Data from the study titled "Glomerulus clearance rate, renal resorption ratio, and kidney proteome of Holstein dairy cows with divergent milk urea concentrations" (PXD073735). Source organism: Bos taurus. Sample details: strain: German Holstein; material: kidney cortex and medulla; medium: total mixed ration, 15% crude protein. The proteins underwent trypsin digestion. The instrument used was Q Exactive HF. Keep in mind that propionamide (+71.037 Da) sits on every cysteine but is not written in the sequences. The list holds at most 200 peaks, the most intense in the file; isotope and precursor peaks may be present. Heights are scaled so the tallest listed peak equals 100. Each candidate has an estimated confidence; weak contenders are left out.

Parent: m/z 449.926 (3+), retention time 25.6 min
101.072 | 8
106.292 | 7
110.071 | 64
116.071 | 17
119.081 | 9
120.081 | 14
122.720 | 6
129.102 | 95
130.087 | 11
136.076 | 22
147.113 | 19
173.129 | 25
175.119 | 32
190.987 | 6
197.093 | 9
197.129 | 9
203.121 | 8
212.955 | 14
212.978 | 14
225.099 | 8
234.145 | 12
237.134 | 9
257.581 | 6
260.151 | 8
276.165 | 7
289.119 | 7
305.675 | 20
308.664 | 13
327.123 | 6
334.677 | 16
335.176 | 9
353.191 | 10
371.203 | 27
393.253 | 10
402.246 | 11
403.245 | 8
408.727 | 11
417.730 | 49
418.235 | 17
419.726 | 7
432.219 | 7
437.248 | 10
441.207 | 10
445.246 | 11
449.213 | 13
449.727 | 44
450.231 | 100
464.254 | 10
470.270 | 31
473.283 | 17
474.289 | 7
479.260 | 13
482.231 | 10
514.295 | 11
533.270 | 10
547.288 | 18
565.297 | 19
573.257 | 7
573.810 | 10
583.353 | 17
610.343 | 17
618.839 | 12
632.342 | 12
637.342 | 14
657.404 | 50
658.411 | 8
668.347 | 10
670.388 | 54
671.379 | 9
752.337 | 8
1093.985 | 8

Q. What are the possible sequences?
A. KATYTISIVHSK
Confidence in the match: high

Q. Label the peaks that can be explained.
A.
147.113: y1
234.145: y2
371.203: y3
470.270: y4
583.353: y5
670.388: y6
610.343: y11^2+
464.254: b4
565.297: b5
129.102: y1-H2O
130.087: y1-NH3
353.191: y3-H2O
547.288: b5-H2O
437.248: internal SIVH
110.071: Imm-H
136.076: Imm-Y

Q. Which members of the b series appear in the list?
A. b4 and b5.

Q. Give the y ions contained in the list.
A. y1, y2, y3, y4, y5, y6 and y11.

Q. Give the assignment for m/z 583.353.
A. The identity of the m/z 583.353 peak is y5: the last 5 residues (IVHSK), charge 1+.